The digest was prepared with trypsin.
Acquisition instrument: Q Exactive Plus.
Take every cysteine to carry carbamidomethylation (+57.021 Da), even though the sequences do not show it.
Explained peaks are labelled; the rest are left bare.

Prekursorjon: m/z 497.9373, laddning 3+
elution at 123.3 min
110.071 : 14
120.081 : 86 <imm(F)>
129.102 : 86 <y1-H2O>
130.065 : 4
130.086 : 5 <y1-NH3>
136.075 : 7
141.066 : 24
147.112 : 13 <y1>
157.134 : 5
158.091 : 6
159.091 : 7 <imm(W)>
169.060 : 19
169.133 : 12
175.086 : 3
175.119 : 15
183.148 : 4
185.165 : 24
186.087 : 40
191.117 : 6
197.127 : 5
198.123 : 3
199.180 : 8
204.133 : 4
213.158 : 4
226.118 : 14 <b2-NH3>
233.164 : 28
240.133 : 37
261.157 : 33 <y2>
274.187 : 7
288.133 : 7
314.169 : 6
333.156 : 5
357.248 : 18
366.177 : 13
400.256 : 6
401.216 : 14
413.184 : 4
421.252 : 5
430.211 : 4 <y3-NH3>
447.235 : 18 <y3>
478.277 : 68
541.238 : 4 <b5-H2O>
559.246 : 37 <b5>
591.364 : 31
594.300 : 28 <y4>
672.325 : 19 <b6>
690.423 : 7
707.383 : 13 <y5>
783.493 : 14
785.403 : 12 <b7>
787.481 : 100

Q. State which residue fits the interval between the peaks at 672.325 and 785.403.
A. The gap equals 113.078 and corresponds to leucine or isoleucine (L/I), which has a residue mass of 113.084.

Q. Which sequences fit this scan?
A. {"KNSNDILIFWNK": "99%"}
Probably co-isolated: ANFLEKPVLGFVR [z=3] - 175.119 y1, 186.087 b2, 274.187 y2, 333.156 b3, 421.252 y3, 478.277 y4, 690.423 y6, 787.481 y7